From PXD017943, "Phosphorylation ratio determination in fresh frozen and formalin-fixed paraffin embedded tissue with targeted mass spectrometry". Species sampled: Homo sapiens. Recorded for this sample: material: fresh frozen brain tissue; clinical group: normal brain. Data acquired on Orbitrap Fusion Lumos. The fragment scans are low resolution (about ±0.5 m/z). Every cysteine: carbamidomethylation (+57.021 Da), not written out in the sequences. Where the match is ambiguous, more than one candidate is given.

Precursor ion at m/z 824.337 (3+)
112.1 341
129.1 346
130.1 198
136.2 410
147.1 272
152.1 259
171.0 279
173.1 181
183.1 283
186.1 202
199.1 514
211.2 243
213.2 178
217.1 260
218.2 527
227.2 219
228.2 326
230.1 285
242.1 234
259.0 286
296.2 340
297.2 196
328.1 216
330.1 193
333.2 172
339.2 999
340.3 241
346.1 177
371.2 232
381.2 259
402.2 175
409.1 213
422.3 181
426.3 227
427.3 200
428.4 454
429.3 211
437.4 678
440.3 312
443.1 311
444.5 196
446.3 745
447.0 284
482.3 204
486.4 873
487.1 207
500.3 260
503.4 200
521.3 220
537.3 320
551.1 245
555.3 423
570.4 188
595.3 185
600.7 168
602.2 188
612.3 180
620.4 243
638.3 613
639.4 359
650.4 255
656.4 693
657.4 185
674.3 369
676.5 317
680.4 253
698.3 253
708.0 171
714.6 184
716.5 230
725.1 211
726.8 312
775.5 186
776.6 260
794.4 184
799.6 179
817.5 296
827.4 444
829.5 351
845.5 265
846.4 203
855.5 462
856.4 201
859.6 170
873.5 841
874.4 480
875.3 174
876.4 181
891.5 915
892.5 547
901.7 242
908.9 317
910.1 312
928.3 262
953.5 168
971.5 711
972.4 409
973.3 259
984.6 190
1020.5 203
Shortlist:
  ESPLQTPTEDGS(ph)EEPGSETSDAK: tentative
  ESPLQTPT(ph)EDGSEEPGSETSDAK: speculative
  ESPLQTPTEDGSEEPGSETS(ph)DAK: speculative
  ESPLQTPTEDGSEEPGS(ph)ETSDAK: speculative
Positional isomers that this scan does not fully resolve.
Protein: Microtubule-associated protein tau (MAPT, P10636)
Location: 45-67
Taxon: Homo sapiens
Precursor neutral mass: 2469.989 Da
Explained peaks under the best match: 147.1: y1 +K, 218.2: y2 +A, 333.2: y3 +D, 521.3: y5 +TS, 650.4: y6 +E, 794.4: y8 +GS, 891.5: y9 +P, 1020.5: y10 +E, 217.1: b2 +ES, 555.3: b5 +PLQ, 656.4: b6 +T, 726.8: b13++, 129.1: y1-H2O, 638.3: b6-H2O or y13-H3PO4++, 657.4: b6 isotope, 892.5: y9 isotope